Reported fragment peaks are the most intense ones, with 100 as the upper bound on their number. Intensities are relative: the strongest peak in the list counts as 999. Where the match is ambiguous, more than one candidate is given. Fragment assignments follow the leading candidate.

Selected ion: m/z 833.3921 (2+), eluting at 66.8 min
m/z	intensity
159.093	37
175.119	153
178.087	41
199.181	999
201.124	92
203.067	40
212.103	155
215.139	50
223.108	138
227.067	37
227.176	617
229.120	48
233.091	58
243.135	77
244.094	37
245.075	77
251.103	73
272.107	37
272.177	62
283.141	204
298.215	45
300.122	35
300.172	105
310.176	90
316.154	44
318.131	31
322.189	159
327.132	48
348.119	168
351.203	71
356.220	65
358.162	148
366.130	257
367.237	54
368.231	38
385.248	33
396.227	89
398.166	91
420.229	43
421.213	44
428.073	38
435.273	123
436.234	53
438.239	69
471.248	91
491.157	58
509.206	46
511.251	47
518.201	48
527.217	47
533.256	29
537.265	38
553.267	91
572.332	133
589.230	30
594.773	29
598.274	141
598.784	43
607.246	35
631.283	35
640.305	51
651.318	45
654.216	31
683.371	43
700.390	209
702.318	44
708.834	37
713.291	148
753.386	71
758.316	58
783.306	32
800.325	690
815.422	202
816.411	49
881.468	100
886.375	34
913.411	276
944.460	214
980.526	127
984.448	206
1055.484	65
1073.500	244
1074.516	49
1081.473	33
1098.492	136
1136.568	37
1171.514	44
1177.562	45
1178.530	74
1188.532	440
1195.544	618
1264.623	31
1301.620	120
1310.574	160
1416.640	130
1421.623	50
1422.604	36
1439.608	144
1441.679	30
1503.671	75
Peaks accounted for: y2 +YK = 310.176; y3 +Q = 438.239; y4 +D = 553.267; y5 +C[Carbamidomethyl] = 713.291; y6 +S = 800.325; y7 +I = 913.411; y8 +A = 984.448; y9 +N = 1098.492; y10 +P = 1195.544; y10++ = 598.274; y11 +D = 1310.574; y12 +E = 1439.608; b2 +LL = 227.176; b3 +E = 356.220; b4 +D = 471.248; b7 +PNA = 753.386; y3-NH3 = 421.213; y6-NH3 = 783.306; y9-NH3 = 1081.473; y10-NH3 = 1178.530; y12-H2O = 1421.623; y12-NH3 = 1422.604; a2 = 199.181; int. IS = 201.124; int. PN = 212.103; int. LE-CO = 215.139; int. ED-H2O = 227.067; int. LE = 243.135; int. DQ = 244.094; int. ED = 245.075; int. PNA = 283.141; int. DPN = 327.132; int. LED = 358.162; int. PNAI = 396.227; int. DPNA = 398.166; int. SC[Carbamidomethyl]DQ = 491.157
Best match: LLEDPNAISC[Carbamidomethyl]DQYK
Certainty: high
Mods: carbamidomethylation on C10 | Chemical formula: C71H112N18O26S | Precursor mass error: -1.2 ppm | Explained intensity: 54% | Bonds covered: 11 of 13 | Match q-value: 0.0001 | Protein: Cystathionine beta-synthase (A0A8R2R3R1) | Protein's organism: Bombyx mori | Order not fixed by the main ion series: Y13-K14

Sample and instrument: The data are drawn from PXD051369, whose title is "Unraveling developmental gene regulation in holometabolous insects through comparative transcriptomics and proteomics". Organism(s): Bombyx mori. Experimental condition: material: whole animal; time: egg, freshly laid (white); stage: egg. The enzyme used for digestion was trypsin. Instrument: Orbitrap Exploris 480 (fragmentation by HCD).